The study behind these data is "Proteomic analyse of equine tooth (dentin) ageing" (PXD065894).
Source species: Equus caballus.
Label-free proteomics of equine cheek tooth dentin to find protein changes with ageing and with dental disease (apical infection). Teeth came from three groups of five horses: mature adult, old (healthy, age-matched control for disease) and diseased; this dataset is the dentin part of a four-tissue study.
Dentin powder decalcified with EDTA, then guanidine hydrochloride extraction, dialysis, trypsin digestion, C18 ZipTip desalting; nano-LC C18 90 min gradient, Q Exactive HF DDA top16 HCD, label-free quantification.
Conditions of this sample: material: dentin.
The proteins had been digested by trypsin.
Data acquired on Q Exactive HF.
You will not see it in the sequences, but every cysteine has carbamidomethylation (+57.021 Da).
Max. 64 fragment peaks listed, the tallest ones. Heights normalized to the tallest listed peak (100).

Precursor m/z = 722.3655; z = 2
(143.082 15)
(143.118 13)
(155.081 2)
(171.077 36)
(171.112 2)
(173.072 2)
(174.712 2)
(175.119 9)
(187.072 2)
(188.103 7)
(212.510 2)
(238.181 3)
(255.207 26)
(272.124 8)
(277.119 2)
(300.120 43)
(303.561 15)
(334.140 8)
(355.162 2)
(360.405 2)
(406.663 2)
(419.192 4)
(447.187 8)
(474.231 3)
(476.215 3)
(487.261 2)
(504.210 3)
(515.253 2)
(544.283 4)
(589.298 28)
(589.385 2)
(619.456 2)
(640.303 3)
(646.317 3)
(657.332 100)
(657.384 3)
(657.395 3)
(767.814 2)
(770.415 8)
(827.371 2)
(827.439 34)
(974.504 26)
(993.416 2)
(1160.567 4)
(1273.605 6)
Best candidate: GLP[+15.9949]GEFGLP[+15.9949]GP[+15.9949]AGAR (prob. 75%) / something else (prob. 25%)
Marked peaks:
m/z 143.08: internal P[+15.9949]G-28
m/z 143.12: a2
m/z 171.08: internal P[+15.9949]G
m/z 171.11: b2
m/z 175.12: y1
m/z 187.07: internal GE
m/z 277.12: internal EF
m/z 300.12: internal P[+15.9949]GE
m/z 334.14: internal GEF
m/z 355.16: internal P[+15.9949]GP[+15.9949]A
m/z 447.19: internal P[+15.9949]GEF
m/z 487.26: y5
m/z 504.21: internal P[+15.9949]GEFG
m/z 544.28: y6
m/z 640.30: y7-17
m/z 657.33: y7
m/z 770.42: y8
m/z 827.44: y9
m/z 974.50: y10
m/z 1160.57: y12
m/z 1273.61: y13